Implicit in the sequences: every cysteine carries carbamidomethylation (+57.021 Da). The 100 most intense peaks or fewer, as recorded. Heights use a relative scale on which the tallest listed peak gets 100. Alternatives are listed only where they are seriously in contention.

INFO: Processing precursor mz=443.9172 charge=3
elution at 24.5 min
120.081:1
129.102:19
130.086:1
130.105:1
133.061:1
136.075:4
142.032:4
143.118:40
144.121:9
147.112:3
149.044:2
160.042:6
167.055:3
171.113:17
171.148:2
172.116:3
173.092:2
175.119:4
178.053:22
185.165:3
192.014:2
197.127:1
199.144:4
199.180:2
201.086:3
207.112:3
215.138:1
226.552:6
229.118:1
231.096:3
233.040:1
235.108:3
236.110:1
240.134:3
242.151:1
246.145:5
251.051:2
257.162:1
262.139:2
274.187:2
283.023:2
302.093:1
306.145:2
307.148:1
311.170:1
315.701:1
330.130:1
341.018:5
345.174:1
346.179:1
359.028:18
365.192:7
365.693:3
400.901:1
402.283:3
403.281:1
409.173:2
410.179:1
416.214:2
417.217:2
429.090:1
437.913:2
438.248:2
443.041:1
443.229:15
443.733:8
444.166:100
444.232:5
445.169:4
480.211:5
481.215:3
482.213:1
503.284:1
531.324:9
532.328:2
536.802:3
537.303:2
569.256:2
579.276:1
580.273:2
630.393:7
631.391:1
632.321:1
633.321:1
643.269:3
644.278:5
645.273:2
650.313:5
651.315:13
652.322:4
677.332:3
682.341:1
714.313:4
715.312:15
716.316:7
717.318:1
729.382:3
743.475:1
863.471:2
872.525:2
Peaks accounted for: y1 (175.12); y2 (274.19); y3 (402.28); y4 (531.32); y5 (630.39); y5++ (315.70); y6 (743.48); y7 (872.53); y9++ (536.80); y10+++ (400.90); y2-NH3 (257.16); b2-H2O (240.13); b3-H2O (311.17); b5-H2O (569.26); b6-H2O (682.34); parent-H2O+++ (437.91); parent-NH3+++ (438.25); y4 isotope (532.33); y9++ isotope (537.30); y5 isotope (631.39)
First choice: EKAEEIVEKVR - 0.90
Modified residues: none
Chemical formula: C57H100N16O20
Cleavages seen: 9 of 10
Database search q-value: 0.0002
Source protein: Translation initiation factor IF-2 (infB, A0A7V4NFJ5)
Position in protein: 432-442
Protein's organism: Fervidobacterium pennivorans
Measured neutral mass: 1328.730 Da
Likely also present: AVAYAM(ox)DK, charge 2, m/z 442.71; its peaks: y1 (147.11); b2 (171.11); b3 (242.15); y2 (262.14); y3 (409.17); y4 (480.21); y6 (714.31)

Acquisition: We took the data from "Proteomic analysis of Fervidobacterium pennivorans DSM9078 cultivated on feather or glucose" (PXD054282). The sample analysed here came from Fervidobacterium pennivorans DSM 9078. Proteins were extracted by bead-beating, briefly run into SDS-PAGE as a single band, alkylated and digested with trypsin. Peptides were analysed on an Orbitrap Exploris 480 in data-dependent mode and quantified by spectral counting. Recorded for this sample: strain: DSM 9078; genome: CP003260. Protease for the digest: trypsin. MS instrument: Orbitrap Exploris 480.